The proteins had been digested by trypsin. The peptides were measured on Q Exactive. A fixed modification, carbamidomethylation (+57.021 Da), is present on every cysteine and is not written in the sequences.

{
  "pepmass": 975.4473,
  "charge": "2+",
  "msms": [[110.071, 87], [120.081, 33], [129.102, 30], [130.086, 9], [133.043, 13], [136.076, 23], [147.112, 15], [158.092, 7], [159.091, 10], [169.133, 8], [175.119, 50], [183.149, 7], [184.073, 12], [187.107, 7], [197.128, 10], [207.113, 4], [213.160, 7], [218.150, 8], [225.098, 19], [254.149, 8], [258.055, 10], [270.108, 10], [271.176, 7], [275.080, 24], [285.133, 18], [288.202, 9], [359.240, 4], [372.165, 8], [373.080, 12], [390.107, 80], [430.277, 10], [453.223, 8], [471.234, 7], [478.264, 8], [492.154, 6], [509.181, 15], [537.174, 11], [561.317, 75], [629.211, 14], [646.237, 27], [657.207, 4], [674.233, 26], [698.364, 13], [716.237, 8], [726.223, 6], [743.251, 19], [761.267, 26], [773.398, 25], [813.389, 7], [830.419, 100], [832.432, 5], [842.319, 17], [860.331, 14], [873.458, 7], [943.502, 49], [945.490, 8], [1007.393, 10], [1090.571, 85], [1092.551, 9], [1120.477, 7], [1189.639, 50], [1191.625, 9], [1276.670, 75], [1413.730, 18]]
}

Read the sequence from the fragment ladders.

The precursor, m/z 975.4473 with charge state 2+, has neutral mass 1948.880 Da.

With water plus a proton (19.018) as the starting point, the y ladder from the C-terminus reads:
y1 175.119: +156.101 = R
y2 288.202: +113.083 = L/I
y3 359.240: +71.038 = A
y4 430.277: +71.037 = A
y5 561.317: +131.040 = M
y7 773.398: +212.081 = a gap that fits D + P (order open)
y8 830.419: +57.021 = G
y9 943.502: +113.083 = L/I
y10 1090.571: +147.069 = F
y11 1189.639: +99.068 = V
y12 1276.670: +87.031 = S
y13 1413.730: +137.060 = H
From the final y ion to the whole peptide (MH+): 536.16 = a gap, not read here

From a start of one proton (1.007), the b ions read from the N-terminal end:
b2 275.080: +274.073 = a gap that fits C(+57.02) + N (order open)
b3 390.107: +115.027 = D
b4 537.174: +147.067 = F
b5 674.233: +137.059 = H
b6 761.267: +87.034 = S
b7 860.331: +99.064 = V
b9 1120.477: +260.146 = a gap that fits F + L/I (order open)

Together the steps give [274.073 Da]DFHSVFLG[212.081 Da]MAALR, with each open stretch written as its mass. Each L may be isoleucine.

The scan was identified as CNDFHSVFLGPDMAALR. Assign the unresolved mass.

274.073 = C[Carbamidomethyl]N (calculated 274.074)
212.081 = PD (calculated 212.080)
The peptide's calculated mass is 1948.892 Da.

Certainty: very likely
Peak labels: 110.071 [Imm-H], 120.081 [Imm-F], 133.043 [a1], 158.092 [y1-17], 175.119 [y1], 187.107 [int. SV], 225.098 [int. HS], 258.055 [b2-17], 270.108 [int. GPD], 271.176 [y2-17], 275.080 [b2], 285.133 [int. FH], 288.202 [y2], 359.240 [y3], 372.165 [int. FHS], 373.080 [b3-17], 390.107 [b3], 430.277 [y4], 471.234 [int. FHSV], 509.181 [a4], 537.174 [b4], 561.317 [y5], 646.237 [a5], 657.207 [b5-17], 674.233 [b5], 698.364 [y13-18(2+)], 743.251 [b6-18], 761.267 [b6], 773.398 [y7], 813.389 [y8-17], 830.419 [y8], 842.319 [b7-18], 860.331 [b7], 943.502 [y9], 1090.571 [y10], 1120.477 [b9], 1189.639 [y11], 1276.670 [y12], 1413.730 [y13]